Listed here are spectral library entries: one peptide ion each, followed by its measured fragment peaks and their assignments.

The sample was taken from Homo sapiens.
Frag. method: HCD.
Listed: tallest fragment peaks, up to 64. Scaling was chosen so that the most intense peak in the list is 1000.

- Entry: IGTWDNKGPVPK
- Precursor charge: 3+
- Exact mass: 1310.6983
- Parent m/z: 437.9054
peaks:
ion at 244.16, 1000 = y2
ion at 136.08, 540
ion at 600.31, 466 = y11²⁺ 13C
ion at 599.81, 431 = y11²⁺
ion at 175.12, 365
ion at 129.10, 327 = y1-H2O
ion at 531.33, 303
ion at 530.33, 300
ion at 746.45, 280
ion at 590.81, 273 = y11-H2O²⁺
ion at 497.31, 260 = y5
ion at 152.07, 252
ion at 854.47, 243 = y8
ion at 159.09, 235 = immonium W
ion at 520.78, 232 = y9²⁺
ion at 226.15, 205 = y2-H2O
ion at 745.45, 199
ion at 694.37, 196
ion at 147.11, 188 = y1
ion at 284.01, 185
ion at 230.08, 171
ion at 171.11, 171 = b2
ion at 288.20, 143
ion at 955.46, 141
ion at 120.08, 130
ion at 739.44, 120 = y7
ion at 260.14, 117
ion at 741.46, 69
ion at 402.29, 69
ion at 235.11, 67
ion at 401.29, 63
ion at 571.30, 61 = y10²⁺
ion at 130.09, 59 = y1-NH3
ion at 512.77, 58
ion at 797.39, 55 = b7-H2O
ion at 938.42, 55
ion at 159.08, 53
ion at 611.31, 51
ion at 371.23, 50
ion at 171.15, 50
ion at 143.12, 49 = a2
ion at 370.22, 49 = y7²⁺
ion at 710.36, 49
ion at 327.14, 49
ion at 562.32, 48
ion at 625.41, 47
ion at 693.36, 46
ion at 134.06, 45
ion at 247.11, 43
ion at 201.12, 42
ion at 601.81, 42
ion at 513.31, 41
ion at 440.28, 41 = y4
ion at 316.10, 41
ion at 676.36, 41
ion at 898.45, 40
ion at 529.32, 38
ion at 937.44, 38
ion at 315.10, 38
ion at 921.42, 36
ion at 382.20, 36
ion at 130.07, 35
ion at 155.08, 35
ion at 404.71, 35
ID confidence: near certain